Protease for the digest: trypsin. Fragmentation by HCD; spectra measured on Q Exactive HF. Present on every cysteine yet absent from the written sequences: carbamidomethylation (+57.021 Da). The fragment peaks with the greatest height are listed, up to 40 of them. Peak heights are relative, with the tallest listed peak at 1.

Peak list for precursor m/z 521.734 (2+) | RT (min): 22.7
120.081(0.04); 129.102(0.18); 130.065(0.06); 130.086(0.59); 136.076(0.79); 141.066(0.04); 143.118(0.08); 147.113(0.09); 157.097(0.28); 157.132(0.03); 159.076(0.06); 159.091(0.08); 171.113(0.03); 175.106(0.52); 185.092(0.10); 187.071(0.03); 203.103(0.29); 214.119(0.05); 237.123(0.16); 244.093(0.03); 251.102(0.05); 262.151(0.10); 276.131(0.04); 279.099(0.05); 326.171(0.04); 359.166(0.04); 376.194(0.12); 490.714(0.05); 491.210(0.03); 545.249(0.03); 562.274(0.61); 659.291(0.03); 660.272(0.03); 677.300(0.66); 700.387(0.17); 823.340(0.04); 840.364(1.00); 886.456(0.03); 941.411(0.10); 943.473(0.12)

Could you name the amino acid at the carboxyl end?
Arginine, written R.

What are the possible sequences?
TTYDWNSR
P(correct): 99%

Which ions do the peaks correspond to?
136.076 Y immonium | 159.091 W immonium | 175.106 a2 | 185.092 b2-H2O | 203.103 b2 | 251.102 int. YD-CO | 262.151 y2 | 279.099 int. YD | 359.166 y3-NH3 | 376.194 y3 | 545.249 y4-NH3 | 562.274 y4 | 659.291 y5-H2O | 660.272 y5-NH3 | 677.300 y5 | 823.340 y6-NH3 | 840.364 y6 | 941.411 y7